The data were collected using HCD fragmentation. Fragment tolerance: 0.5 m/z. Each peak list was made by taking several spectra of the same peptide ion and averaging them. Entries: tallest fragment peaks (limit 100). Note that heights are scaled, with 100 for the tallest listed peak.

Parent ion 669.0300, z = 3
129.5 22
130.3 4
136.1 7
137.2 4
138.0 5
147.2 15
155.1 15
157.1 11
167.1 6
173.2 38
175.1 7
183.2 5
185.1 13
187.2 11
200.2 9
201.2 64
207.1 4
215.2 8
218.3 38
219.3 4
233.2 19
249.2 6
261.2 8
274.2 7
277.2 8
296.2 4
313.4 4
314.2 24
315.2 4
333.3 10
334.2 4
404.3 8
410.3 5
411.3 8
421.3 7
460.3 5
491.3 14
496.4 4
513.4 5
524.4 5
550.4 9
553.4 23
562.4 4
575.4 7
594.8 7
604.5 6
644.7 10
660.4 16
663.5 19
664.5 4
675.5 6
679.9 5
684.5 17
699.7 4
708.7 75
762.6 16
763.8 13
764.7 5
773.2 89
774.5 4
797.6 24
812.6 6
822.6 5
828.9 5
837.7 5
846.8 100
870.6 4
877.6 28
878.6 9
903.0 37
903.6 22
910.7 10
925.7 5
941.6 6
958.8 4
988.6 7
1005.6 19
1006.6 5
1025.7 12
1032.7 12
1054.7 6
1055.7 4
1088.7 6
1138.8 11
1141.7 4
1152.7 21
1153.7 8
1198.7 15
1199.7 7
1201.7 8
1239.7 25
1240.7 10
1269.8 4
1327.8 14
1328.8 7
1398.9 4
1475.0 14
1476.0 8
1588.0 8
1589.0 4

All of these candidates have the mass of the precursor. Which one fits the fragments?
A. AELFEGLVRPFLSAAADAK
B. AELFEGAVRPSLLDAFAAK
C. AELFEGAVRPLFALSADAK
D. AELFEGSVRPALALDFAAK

Candidate C, AELFEGAVRPLFALSADAK.

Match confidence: very strong, 99%
Fragment ions: 147.2 (y1+), 167.1 (y3++), 173.2 (a2+), 183.2 (b2-H2O+), 200.2 (y2-H2O+), 201.2 (b2+), 218.3 (y2+), 296.2 (b3-H2O+), 314.2 (b3+), 333.3 (y3+), 404.3 (y4+), 491.3 (y5+), 604.5 (y6+), 644.7 (y12++), 675.5 (y7+), 679.9 (y13++), 708.7 (y14++), 773.2 (y15++), 822.6 (y8+), 846.8 (y16++), 903.0 (y17++), 1032.7 (y10+), 1269.8 (y12-H2O+)